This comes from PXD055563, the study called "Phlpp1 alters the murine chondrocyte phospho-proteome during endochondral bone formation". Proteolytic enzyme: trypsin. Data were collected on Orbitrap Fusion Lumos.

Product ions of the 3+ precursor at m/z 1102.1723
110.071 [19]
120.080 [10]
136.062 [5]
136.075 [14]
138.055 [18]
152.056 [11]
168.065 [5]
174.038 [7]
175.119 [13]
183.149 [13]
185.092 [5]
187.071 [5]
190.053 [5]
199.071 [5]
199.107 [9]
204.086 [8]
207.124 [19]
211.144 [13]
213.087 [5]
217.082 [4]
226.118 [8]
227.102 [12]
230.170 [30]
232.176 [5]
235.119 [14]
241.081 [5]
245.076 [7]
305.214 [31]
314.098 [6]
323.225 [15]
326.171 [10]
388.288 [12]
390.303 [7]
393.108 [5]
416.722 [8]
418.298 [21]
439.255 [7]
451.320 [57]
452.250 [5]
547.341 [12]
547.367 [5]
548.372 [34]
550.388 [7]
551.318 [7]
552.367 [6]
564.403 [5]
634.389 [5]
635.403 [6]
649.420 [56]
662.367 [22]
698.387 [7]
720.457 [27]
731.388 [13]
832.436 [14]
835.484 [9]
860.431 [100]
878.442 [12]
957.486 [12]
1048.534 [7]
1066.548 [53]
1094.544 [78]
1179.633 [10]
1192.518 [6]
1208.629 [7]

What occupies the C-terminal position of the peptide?
K (lysine).

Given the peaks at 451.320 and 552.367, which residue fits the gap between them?
They sit 101.047 apart, and that matches threonine (T) (residue mass 101.048).

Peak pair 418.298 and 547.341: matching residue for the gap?
The observed gap, 129.043, agrees with the residue mass of glutamate (E), 129.043.

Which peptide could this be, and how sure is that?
{"[+304.2071]-IEDS[+79.9663]EPHIPLIDDT[+79.9663]DAEDDAPTK[+304.2071]": "almost certain, 99%"}

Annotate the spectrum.
451.320 is y1; 552.367 is y2; 649.420 is y3; 720.457 is y4; 835.484 is y5; 418.298 is b1; 547.341 is b2; 662.367 is b3; 1192.518 is b7; 731.388 is b4-98; 860.431 is b5-98; 957.486 is b6-98; 1094.544 is b7-98; 390.303 is a1; 183.149 is int. IP-28; 187.071 is int. DA; 199.107 is int. PT; 207.124 is int. PH-28; 211.144 is int. IP; 217.082 is int. ED-28; 227.102 is int. EP; 235.119 is int. PH; 245.076 is int. ED; 439.255 is int. PLID; 110.071 is imm H; 305.214 is cleaved tag

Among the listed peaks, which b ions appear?
b1, b2, b3 and b7.

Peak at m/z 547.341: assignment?
m/z 547.341 is labelled b2, which refers to the first 2 residues (IE), charge 1+.